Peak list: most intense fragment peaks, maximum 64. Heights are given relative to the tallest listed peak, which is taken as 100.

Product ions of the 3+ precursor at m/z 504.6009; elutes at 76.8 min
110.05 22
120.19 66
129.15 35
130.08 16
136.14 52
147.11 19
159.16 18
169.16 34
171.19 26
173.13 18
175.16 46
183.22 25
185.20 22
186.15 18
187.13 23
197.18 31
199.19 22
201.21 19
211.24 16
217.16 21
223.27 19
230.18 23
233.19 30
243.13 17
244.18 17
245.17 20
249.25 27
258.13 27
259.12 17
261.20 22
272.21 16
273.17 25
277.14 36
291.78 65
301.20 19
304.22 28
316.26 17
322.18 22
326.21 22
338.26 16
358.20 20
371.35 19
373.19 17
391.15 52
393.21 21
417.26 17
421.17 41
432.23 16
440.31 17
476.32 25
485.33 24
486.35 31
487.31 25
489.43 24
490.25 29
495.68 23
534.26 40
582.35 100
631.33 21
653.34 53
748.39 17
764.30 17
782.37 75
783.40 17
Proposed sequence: YSAVIPVEAPFYR (prob. 99%)
Matched intensity: 41%
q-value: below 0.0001
Protein's organism: Salmonella phage
What each peak is: {"y_1": 175.16, "y_2": 338.26, "y_3": 485.33, "y_3^2+": 243.13, "y_4": 582.35, "y_4^2+": 291.78, "y_5": 653.34, "y_6": 782.37, "y_8^2+": 490.25, "b_3": 322.18, "b_4": 421.17, "b_5": 534.26, "b_6^2+": 316.26, "a_4": 393.21, "b_6 or y_11^2+": 631.33, "F immonium": 120.19, "Y immonium": 136.14, "y_6 iso1": 783.40}

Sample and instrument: Sampled organism(s): Salmonella phage SPN3US. Recorded for this sample: material: cells; medium: M9CA medium with glucose. The peptides come from proteins digested with trypsin. The instrument in this experiment was Orbitrap Fusion Lumos. Fragment m/z values are accurate only to about 0.5.